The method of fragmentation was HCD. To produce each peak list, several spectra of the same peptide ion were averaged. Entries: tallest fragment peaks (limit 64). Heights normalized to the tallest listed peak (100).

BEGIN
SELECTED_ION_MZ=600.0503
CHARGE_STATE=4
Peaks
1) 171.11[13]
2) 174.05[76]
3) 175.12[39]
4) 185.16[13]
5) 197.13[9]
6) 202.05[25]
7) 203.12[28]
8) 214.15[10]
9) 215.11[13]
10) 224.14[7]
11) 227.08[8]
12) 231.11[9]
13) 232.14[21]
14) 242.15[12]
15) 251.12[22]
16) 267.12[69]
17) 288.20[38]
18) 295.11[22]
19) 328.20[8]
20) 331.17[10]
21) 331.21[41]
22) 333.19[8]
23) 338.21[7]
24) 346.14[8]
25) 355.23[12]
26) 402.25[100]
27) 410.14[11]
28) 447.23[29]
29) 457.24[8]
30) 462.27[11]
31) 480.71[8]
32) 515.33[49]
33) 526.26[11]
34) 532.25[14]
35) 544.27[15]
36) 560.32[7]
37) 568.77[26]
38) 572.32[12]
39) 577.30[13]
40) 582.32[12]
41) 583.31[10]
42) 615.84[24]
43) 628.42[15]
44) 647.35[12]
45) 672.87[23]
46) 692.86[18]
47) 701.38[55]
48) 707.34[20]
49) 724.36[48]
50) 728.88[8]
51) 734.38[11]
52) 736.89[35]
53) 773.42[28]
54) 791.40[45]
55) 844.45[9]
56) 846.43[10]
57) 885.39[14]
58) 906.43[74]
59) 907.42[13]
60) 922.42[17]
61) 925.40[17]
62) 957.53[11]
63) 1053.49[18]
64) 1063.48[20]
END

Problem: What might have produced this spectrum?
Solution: KAQESYW(diox)AGNSTREELLAVGR
ID confidence: 99%

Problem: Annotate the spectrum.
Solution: int. AV = 171.11, y1 = 175.12, y2-NH3 = 215.11, y2 = 232.14, b3 = 328.20, y3 = 331.21, y4 = 402.25, b4 = 457.24, y5 = 515.33, b5-H2O = 526.26, b5 = 544.27, y10++ = 572.32, y11++ = 615.84, y6 = 628.42, y12++ = 672.87, y13-NH3++ = 692.86, y13++ = 701.38, b6 = 707.34, y14++ = 736.89, b15++ = 885.39, b7 = 925.40